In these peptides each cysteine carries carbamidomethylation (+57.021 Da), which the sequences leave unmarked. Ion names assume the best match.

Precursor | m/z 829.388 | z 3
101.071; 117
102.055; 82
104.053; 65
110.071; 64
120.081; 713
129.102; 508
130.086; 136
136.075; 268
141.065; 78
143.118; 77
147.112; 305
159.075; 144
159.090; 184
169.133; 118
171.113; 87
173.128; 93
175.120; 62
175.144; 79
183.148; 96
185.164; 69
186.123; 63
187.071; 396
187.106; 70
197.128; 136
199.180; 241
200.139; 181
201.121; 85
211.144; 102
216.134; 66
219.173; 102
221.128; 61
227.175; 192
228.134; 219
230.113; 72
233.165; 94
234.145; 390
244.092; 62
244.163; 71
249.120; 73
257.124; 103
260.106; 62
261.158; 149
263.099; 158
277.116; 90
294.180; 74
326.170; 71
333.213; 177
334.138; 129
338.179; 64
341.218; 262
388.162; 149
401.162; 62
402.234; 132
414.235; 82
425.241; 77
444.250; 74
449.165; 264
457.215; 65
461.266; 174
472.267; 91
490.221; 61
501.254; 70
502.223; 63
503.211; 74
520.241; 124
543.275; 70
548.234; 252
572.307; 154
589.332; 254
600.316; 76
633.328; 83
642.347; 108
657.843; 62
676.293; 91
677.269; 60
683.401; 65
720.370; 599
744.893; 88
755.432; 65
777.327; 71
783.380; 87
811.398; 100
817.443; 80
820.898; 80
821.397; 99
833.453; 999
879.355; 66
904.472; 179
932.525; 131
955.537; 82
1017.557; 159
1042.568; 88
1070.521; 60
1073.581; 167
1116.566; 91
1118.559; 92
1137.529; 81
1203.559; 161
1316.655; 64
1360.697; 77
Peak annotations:
101.071  immonium Q
102.055  immonium E
104.053  immonium M
120.081  immonium F
129.102  y1-H2O
130.086  y1-NH3
147.112  y1
159.075  a2
187.071  b2
187.106  VS internal
200.139  VQ-CO internal
216.134  y2-H2O
228.134  VQ internal
230.113  QT internal
234.145  y2
257.124  QQ internal
260.106  MQ internal
277.116  EF internal
333.213  y3
334.138  b3
388.162  MQQ internal
449.165  b4
461.266  y4
520.241  a5
548.234  b5
572.307  y5-NH3
589.332  y5
676.293  b6
720.370  y6
833.453  y7
932.525  y8
Hits:
1. GEFDVQTTFEGDNNVLMQQVSK: 99%
Modified residues: none
Intensity explained: 52%
Stretches of unproven order: G1-E2, T7-N14

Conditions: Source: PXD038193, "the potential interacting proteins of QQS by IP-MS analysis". In terms of species, the sample is from Arabidopsis thaliana. Recorded for this sample: material: anthers; time: flower stage 12-15; genotype: QQS overexpression (35S:QQS-Flag); extract: anti-FLAG immunoprecipitation. enzyme=trypsin. Data were collected with HCD fragmentation on LTQ.